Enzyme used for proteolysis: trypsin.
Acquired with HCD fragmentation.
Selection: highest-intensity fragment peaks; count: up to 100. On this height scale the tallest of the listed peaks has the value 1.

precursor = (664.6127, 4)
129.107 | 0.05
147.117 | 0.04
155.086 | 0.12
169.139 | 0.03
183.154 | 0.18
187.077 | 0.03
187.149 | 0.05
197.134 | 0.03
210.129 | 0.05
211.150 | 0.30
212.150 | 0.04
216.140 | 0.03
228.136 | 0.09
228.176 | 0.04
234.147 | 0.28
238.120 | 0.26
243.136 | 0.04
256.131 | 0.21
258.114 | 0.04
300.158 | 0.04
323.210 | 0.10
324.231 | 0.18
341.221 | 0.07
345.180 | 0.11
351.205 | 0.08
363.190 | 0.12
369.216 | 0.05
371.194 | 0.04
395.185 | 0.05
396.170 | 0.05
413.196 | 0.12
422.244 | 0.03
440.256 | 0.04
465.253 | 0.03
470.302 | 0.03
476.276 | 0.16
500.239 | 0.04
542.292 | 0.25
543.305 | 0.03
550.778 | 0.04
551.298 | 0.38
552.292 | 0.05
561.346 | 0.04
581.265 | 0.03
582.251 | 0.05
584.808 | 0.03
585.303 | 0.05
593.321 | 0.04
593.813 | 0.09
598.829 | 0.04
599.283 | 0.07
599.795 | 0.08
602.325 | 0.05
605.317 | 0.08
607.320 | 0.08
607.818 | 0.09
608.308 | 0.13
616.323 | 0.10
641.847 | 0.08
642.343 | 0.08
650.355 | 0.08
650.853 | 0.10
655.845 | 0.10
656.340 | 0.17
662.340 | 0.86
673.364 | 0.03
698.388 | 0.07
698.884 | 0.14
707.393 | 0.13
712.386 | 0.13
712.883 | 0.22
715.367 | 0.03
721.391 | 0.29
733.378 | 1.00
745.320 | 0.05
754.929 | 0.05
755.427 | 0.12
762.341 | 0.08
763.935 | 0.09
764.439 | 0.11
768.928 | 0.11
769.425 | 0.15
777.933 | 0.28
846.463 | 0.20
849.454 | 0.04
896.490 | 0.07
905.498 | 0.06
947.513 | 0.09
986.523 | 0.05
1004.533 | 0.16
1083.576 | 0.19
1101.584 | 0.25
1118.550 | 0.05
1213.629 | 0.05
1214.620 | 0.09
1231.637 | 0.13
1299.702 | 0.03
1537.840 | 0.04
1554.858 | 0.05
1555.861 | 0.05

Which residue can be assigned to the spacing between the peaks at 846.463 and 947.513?
A gap of 101.050 fits threonine (T), residue mass 101.048.

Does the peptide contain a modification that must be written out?
Nope.

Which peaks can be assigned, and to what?
234.147 → y2
363.190 → y3
476.276 → y4
605.317 → y5
662.340 → y6
733.378 → y7
846.463 → y8
947.513 → y9
1004.533 → y10
1101.584 → y11
551.298 → y11^2+
413.196 → b3
599.283 → b4
762.341 → b5
1118.550 → b8
1231.637 → b9
616.323 → b9^2+
721.391 → b11^2+
1554.858 → b12
777.933 → b12^2+
905.498 → b15^2+
345.180 → y3-H2O
715.367 → y7-H2O
465.253 → y9-H2O^2+
986.523 → y10-H2O
1083.576 → y11-H2O
542.292 → y11-H2O^2+
598.829 → y12-H2O^2+
395.185 → b3-H2O
396.170 → b3-NH3
581.265 → b4-H2O
582.251 → b4-NH3
745.320 → b5-NH3
550.778 → b8-H2O^2+
1213.629 → b9-H2O
607.320 → b9-H2O^2+
655.845 → b10-H2O^2+
656.340 → b10-NH3^2+
712.386 → b11-H2O^2+
712.883 → b11-NH3^2+
1537.840 → b12-NH3
768.928 → b12-H2O^2+
769.425 → b12-NH3^2+
896.490 → b15-H2O^2+
238.120 → internal PGT-H2O
243.136 → internal EI
256.131 → internal PGT
300.158 → internal GEI
324.231 → internal LLP
369.216 → internal LPGT
371.194 → internal IAGE
440.256 → internal PGTIA
470.302 → internal KDLL
607.818 → b9-H2O^2+ M+1
1555.861 → b12 M+1

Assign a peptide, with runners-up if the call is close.
QFHWYKDLLPLLPGTIAGEIESK
Posterior probability: 0.99

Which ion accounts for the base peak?
The peak at m/z 733.378 comes from y7, that is, the last 7 residues (AGEIESK), charge 1+.